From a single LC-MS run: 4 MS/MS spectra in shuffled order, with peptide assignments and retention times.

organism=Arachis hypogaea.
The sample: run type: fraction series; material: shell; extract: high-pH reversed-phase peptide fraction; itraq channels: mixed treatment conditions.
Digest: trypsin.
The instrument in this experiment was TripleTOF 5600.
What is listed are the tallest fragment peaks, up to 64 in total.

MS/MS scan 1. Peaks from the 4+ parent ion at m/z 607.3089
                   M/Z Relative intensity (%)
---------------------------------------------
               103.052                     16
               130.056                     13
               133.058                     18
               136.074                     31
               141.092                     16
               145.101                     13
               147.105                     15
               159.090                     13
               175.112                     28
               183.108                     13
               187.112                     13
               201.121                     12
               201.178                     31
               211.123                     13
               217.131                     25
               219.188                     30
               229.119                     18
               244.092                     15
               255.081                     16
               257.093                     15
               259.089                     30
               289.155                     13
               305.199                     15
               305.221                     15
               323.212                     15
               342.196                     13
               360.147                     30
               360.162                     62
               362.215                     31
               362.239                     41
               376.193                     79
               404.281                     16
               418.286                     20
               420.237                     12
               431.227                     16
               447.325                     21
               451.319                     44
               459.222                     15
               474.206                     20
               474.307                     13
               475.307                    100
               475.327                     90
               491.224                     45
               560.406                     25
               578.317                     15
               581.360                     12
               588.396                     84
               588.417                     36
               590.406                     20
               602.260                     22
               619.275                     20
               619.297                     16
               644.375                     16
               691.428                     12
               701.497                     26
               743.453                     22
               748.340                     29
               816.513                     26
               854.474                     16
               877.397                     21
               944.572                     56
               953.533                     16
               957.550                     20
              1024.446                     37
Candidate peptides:
1) [iTRAQ8plex]-GIIIDQPFDVFEEQN[Deamidated]SNR (95%)
2) [iTRAQ8plex]-GIIIDQPFDVFEEQNSN[Deamidated]R (5%)
Fragment assignments for the leading candidate: 475.33 -> b2+, 588.40 -> b3+, 376.19 -> y3+, 944.57 -> b6+, 491.22 -> y4+, 362.24 -> b1+, 1024.45 -> y8+, 701.50 -> b4+, 816.51 -> b5+, 560.41 -> a3+, 602.26 -> y5-NH3+, 447.33 -> a2+, 619.28 -> y5+, 459.22 -> internal PFDV
RT: 49.0 min

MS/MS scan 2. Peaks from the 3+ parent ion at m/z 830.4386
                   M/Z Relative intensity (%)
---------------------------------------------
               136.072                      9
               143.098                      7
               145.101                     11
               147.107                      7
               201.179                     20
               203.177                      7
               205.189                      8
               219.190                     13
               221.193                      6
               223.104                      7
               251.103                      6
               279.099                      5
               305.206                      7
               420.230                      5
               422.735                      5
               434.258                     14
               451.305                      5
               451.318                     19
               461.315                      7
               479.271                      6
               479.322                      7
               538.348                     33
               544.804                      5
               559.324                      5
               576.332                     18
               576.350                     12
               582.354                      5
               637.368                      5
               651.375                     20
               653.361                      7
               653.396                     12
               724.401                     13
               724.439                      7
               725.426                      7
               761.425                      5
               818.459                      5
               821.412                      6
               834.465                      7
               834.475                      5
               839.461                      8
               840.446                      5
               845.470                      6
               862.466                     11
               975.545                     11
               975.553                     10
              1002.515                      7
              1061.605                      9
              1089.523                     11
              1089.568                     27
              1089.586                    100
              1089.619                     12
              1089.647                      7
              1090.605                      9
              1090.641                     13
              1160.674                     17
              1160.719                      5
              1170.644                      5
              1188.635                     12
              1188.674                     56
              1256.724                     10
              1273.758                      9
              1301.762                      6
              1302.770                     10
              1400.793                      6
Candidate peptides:
1) [iTRAQ8plex]-RN[Deamidated]GQTLNVLVSYDAN[Deamidated]SK[iTRAQ8plex] (95%)
Fragment assignments: 1089.59 -> b7+, 1188.67 -> b8+, 538.35 -> y2+, 651.38 -> b9++, 451.32 -> y1+, 576.33 -> b2+, 1160.67 -> a8+, 724.40 -> y4+, 1089.52 -> y7+, 862.47 -> b5+, 975.55 -> b6+, 1273.76 -> a9+, 1061.61 -> a7+, 1002.52 -> y6+, 461.32 -> b1+, 251.10 -> internal SY, 1400.79 -> b10+, 1301.76 -> b9+, 479.27 -> b6-H2O++, 559.32 -> b2-NH3+, 761.43 -> b4+, 279.10 -> internal YD, 1170.64 -> b8-H2O+, 834.48 -> a5+, 422.74 -> b5-H2O++, 420.23 -> y5++
RT: 23.5 min

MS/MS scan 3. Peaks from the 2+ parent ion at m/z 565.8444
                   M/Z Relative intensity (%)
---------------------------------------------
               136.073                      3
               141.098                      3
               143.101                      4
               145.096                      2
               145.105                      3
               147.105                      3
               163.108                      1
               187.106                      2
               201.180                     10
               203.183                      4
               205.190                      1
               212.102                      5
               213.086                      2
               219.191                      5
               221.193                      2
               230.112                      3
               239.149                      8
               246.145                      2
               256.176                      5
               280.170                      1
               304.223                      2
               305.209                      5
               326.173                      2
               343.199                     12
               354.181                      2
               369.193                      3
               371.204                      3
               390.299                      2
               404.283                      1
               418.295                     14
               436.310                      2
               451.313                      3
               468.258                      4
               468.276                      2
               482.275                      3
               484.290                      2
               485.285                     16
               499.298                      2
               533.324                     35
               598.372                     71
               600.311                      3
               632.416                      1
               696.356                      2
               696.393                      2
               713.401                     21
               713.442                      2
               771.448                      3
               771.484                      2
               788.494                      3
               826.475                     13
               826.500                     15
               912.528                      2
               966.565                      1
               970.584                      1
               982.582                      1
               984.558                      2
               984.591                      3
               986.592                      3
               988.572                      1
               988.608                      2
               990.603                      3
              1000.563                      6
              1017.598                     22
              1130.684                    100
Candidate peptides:
1) [iTRAQ8plex]-LN[Deamidated]VRPNI (98%)
Fragment assignments: 1130.68 -> prec+, 598.37 -> y5+, 533.32 -> b2+, 713.40 -> y6+, 418.30 -> b1+, 343.20 -> y3+, 468.26 -> internal N[Deamidated]VRP, 482.28 -> y4-NH3+, 371.20 -> internal N[Deamidated]VR, 788.49 -> b4+, 390.30 -> a1+, 246.15 -> y2+, 696.36 -> y6-NH3+, 499.30 -> y4+, 326.17 -> y3-NH3+, 982.58 -> b6-NH3+
RT: 17.0 min

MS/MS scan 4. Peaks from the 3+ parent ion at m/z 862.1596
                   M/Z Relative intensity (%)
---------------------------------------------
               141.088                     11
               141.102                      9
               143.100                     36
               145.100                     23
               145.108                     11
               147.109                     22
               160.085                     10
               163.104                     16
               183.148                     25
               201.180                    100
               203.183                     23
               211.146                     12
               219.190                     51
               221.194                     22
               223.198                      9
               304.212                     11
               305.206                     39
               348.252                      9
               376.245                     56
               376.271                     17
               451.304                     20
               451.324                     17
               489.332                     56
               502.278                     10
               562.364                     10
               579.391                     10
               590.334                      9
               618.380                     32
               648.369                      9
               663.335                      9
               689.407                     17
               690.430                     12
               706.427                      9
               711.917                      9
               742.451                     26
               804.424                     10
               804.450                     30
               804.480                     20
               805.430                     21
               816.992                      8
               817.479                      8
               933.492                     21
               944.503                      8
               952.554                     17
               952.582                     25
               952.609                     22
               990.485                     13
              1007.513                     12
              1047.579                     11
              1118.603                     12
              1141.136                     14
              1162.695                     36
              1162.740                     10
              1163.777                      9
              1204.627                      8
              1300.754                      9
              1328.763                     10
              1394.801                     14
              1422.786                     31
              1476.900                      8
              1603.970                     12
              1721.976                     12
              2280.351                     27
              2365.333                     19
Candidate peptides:
1) [iTRAQ8plex]-AIEAN[Deamidated]EGK[iTRAQ8plex]PLPLYQK[iTRAQ8plex] (99%)
Fragment assignments: 376.25 -> b1+, 489.33 -> b2+, 1162.70 -> y7+, 618.38 -> b3+, 1422.79 -> b8+, 804.45 -> b5+, 742.45 -> y3+, 952.58 -> y5+, 933.49 -> b6+, 689.41 -> b4+, 451.32 -> y1+, 562.36 -> y2-NH3+, 579.39 -> y2+, 348.25 -> a1+, 711.92 -> b8++, 816.99 -> b10++
RT: 20.1 min